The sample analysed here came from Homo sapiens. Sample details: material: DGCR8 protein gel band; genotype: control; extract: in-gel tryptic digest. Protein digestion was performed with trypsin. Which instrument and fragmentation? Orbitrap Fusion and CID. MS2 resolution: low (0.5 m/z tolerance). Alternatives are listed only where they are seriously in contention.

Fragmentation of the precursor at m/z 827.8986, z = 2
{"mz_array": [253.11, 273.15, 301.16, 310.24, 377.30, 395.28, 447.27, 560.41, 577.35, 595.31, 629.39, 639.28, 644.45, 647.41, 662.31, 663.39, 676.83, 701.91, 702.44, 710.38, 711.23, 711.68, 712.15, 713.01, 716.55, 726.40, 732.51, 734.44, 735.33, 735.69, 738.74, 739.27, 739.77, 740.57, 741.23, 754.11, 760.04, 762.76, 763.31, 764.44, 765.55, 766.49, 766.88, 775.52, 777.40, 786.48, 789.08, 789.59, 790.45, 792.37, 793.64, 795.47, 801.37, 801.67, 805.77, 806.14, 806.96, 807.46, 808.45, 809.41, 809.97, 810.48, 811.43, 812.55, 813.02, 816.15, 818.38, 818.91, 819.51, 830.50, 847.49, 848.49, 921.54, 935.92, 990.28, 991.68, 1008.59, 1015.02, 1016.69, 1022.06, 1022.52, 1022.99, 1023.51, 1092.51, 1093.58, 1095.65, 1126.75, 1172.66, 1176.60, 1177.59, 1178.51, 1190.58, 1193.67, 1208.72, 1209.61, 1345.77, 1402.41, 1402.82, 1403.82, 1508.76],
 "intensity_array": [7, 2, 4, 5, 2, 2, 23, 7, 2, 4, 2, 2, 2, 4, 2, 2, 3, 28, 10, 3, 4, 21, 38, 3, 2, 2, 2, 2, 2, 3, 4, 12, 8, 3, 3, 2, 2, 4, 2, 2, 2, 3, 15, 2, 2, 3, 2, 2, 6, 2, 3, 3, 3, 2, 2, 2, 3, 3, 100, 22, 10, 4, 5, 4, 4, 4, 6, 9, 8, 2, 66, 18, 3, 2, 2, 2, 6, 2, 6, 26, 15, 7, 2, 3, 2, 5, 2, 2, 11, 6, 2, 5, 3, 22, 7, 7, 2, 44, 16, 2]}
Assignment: HDPPLSSIPC(+47.98)LHYK
Est. probability: 0.85
Alternatives: n/a
Formula: C73H111N19O23S
Monoisotopic mass: 1653.7821 Da
Precursor mass error: +0.3 ppm
Intensity explained: 51%
Bonds covered: 6 of 13
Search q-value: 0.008
From protein: Microprocessor complex subunit DGCR8 (DGCR8, Q8WYQ5)
Species: Homo sapiens
Fragment ions: b2+ (253.11); y2+ (310.24); b4+ or y3+ (447.27); b6-H2O+ (629.39); b6+ (647.41); y12++ (701.91); b7+ (734.44); y6-H2O+ (790.45); y6+ (808.45); y6+ 13C (809.41); precursor-H2O++ (818.91); b8+ (847.49); b8+ 13C (848.49); y7+ (921.54); y8+ (1008.59); y10+ or b11+ (1208.72); b12+ (1345.77); y12+ (1402.82); y12+ 13C (1403.82); b13+ (1508.76)